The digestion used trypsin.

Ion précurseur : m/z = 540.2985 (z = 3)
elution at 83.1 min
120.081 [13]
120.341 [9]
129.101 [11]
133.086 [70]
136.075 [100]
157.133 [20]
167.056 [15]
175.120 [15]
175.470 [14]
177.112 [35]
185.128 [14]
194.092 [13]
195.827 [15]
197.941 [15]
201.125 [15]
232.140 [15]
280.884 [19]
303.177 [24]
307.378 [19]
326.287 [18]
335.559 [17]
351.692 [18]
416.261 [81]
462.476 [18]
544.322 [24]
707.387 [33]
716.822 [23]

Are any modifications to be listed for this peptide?
None to report.

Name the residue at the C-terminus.
Arginine (R)

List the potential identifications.
ALEEGVSLLYQIAGR
Probability correct: 0.99

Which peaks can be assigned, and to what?
y(1)+ 175.120, y(2)+ 232.140, y(3)+ 303.177, y(4)+ 416.261, y(5)+ 544.322, y(6)+ 707.387, b(2)+ 185.128, a(2)+ 157.133, int SL 201.125, Y immonium 136.075

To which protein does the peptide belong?
Replication restart protein PriA (priA, O25149, Helicobacter pylori), residues 470 to 484.

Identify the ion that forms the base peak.
The peak at m/z 136.075 is Y immonium: the immonium ion of tyrosine.

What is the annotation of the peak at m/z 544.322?
The ion y(5)+ accounts for m/z 544.322: the last 5 residues (QIAGR), charge 1+.

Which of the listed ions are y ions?
y1, y2, y3, y4, y5 and y6.